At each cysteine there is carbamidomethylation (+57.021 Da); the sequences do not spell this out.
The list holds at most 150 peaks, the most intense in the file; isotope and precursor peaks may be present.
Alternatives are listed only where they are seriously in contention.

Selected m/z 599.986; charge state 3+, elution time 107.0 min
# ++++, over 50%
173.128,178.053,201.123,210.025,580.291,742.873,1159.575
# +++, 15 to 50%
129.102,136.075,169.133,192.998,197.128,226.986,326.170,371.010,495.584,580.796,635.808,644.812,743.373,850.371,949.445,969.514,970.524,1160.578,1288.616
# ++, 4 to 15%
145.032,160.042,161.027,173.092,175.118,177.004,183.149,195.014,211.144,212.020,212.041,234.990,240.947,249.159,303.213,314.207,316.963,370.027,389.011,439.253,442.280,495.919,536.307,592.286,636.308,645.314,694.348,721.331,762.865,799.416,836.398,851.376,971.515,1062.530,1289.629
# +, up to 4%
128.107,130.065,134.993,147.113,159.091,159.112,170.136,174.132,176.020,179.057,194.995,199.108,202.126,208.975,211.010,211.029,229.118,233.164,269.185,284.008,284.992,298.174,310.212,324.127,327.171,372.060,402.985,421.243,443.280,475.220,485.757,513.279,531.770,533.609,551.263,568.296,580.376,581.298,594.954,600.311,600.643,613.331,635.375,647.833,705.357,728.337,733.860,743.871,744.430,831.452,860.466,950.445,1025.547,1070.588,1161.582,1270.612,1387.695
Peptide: SLLPVEPLVEECEKR
Estimated probability: 99%
Chemical formula: C78H132N20O26S | Calculated monoisotopic mass: 1796.9342 Da | Share of listed intensity explained: 63% | Cleavages seen: 12 of 14 | Protein's organism: Arabidopsis thaliana | Order not shown by the fragments: S1-L2, C12-E13
Ions assigned:
ion	m/z
internal PV-28	169.13
internal PV-28 13C	170.14
a2	173.13
a2 13C	174.13
y1	175.12
internal LP-28	183.15
internal PV	197.13
b2	201.12
b2 13C	202.13
internal LP	211.14
internal VE	229.12
y2	303.21
internal LPV	310.21
b3	314.21
internal PVE	326.17
internal PVE 13C	327.17
internal LPVE	439.25
y7^2	475.22
y12^3	495.58
y12^3 13C	495.92
y8^2	531.77
internal PVEPL	536.31
internal PLVEE	568.30
y9^2	580.29
y9^2 13C	580.80
y9^2 13C2	581.30
y4	592.29
internal PVEPLV	635.38
y10-18^2	635.81
y10-18^2 13C	636.31
y10^2	644.81
y10^2 13C	645.31
y11^2	694.35
y5	721.33
y12-18^2	733.86
y12^2	742.87
y12^2 13C	743.37
y12^2 13C2	743.87
y13^2	799.42
y6	850.37
y6 13C	851.38
y7	949.45
y7 13C	950.45
y8	1062.53
y9	1159.58
y9 13C	1160.58
y9 13C2	1161.58
y10-18	1270.61
y10	1288.62
y10 13C	1289.63
y11	1387.70

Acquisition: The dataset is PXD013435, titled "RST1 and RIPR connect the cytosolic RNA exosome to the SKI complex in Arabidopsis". The sample was obtained from Arabidopsis thaliana. Flower buds lysed in Tris/NaCl/Triton buffer; anti-GFP (or anti-HA control) magnetic microbead IP on MACS columns; on-bead elution, trypsin digestion; nanoLC-MS/MS on EASY-nLC 1000 with Q Exactive Plus. The sample: strain: Col-0; material: flower buds. For digestion, trypsin was used.